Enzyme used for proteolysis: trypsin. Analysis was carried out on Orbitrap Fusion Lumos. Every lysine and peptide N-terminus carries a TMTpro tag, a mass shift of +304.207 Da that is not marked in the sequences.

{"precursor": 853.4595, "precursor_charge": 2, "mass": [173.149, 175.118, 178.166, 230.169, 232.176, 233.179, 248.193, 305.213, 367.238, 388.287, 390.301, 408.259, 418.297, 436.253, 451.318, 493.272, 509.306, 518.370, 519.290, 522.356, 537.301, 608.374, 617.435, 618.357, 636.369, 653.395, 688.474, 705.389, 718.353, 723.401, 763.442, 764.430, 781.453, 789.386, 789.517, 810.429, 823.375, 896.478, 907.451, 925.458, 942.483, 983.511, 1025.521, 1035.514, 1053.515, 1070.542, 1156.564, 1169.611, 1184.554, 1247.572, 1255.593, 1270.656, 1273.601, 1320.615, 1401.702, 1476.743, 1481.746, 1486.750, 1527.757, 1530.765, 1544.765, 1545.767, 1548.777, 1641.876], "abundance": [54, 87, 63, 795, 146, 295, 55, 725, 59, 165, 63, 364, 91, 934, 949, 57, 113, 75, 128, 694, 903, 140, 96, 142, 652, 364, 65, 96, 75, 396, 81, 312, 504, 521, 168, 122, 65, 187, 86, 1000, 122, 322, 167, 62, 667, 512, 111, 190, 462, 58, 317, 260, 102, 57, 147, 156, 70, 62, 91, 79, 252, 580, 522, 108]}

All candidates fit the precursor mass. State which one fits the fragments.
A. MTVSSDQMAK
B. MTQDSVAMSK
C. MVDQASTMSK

A. Count of matched b and y ions: 18 for A, 6 for B and 4 for C.

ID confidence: 99%
Interpreted peaks:
  305.21 cleaved tag
  408.26 a1
  436.25 b1
  451.32 y1
  509.31 a2
  519.29 b2-H2O
  522.36 y2
  537.30 b2
  608.37 a3
  618.36 b3-H2O
  636.37 b3
  653.40 y3
  705.39 b4-H2O
  723.40 b4
  763.44 y4-H2O
  764.43 y4-NH3
  781.45 y4
  810.43 b5
  896.48 y5
  907.45 b6-H2O
  925.46 b6
  983.51 y6
  1025.52 a7
  1035.51 b7-H2O
  1053.52 b7
  1070.54 y7
  1156.56 a8
  1169.61 y8
  1184.55 b8
  1255.59 b9
  1270.66 y9